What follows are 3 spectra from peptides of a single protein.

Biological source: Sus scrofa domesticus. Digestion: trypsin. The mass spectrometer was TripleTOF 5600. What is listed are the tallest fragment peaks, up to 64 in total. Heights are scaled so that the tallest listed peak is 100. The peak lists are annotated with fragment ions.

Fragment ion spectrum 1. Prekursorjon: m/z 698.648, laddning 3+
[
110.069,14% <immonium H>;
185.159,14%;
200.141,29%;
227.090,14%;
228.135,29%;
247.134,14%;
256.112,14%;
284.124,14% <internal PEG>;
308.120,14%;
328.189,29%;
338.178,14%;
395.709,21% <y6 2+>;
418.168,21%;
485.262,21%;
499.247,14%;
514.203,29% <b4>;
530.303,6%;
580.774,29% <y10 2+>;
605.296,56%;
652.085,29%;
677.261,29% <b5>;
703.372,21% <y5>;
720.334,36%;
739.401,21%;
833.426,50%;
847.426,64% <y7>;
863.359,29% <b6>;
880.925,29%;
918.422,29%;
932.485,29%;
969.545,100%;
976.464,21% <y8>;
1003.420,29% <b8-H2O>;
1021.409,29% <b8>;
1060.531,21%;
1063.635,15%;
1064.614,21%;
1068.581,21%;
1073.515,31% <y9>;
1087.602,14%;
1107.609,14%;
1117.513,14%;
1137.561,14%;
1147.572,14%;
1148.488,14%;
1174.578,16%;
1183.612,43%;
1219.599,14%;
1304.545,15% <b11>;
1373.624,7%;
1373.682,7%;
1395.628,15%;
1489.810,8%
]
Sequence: DNFHYWASPEGSLHFMR
Probability: 99%
Also possible: none

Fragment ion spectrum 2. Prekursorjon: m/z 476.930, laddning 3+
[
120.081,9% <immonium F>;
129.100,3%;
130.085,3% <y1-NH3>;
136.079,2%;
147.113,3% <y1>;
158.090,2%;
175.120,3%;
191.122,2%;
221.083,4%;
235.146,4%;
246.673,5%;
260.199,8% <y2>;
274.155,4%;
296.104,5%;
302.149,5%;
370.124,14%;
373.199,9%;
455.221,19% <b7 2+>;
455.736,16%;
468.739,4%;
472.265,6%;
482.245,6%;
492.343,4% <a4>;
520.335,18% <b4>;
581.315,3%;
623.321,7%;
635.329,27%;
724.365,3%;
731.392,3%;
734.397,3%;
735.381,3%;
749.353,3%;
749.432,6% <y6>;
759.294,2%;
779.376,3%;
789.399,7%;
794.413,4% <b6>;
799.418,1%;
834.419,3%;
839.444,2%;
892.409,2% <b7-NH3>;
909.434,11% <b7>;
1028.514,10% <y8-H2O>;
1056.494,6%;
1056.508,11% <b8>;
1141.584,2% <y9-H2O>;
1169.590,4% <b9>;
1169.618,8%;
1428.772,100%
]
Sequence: LRIHC(cam)NDFLIK
Probability: 99%
Also possible: none

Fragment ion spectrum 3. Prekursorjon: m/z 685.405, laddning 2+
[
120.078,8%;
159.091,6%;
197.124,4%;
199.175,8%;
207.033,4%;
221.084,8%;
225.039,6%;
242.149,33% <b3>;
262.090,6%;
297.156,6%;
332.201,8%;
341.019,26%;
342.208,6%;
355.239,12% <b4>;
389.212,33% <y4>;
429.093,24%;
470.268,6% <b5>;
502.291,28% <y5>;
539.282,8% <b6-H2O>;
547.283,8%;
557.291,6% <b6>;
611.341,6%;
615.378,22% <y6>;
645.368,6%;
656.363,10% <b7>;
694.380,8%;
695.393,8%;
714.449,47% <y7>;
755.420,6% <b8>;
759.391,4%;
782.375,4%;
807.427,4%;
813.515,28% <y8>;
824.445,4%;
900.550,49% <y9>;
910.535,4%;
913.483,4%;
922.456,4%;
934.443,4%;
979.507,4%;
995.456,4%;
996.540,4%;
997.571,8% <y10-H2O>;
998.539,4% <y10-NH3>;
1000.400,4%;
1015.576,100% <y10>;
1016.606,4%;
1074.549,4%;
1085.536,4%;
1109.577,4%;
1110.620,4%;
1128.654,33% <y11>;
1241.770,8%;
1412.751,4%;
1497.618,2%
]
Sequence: GALLDSVVILGGQK
Probability: 99%
Also possible: none

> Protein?
Calicin (CCIN, F1ST87).

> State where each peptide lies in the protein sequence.
LRIHCNDFLIK (116-126), DNFHYWASPEGSLHFMR (158-174), GALLDSVVILGGQK (275-288).

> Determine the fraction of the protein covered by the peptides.
7% (42 of 588 residues).